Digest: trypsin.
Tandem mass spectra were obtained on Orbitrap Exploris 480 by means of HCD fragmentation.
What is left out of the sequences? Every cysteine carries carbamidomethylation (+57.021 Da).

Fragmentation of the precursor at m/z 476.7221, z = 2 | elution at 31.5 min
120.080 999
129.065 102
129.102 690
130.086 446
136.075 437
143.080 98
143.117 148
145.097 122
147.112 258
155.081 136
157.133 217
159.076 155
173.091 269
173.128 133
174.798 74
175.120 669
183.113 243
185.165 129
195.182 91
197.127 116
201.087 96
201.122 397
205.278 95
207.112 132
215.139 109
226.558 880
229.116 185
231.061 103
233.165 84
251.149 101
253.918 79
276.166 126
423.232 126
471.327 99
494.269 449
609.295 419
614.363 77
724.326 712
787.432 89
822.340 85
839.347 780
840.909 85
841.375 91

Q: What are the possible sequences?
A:
#1 LDDDAFTR, 99%

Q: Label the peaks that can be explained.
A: 120.080 -> Imm-F | 839.347 -> y7 | 724.326 -> y6 | 175.120 -> y1 | 494.269 -> y4 | 609.295 -> y5 | 201.122 -> a2 | 229.116 -> b2 | 423.232 -> y3 | 276.166 -> y2 | 231.061 -> internal-DD

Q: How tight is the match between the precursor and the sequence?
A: Taking 476.7222 as the calculated m/z, the error equals -0.1 ppm.

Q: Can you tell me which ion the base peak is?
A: The peak at m/z 120.080 is the ion Imm-F, which here means the immonium ion of phenylalanine.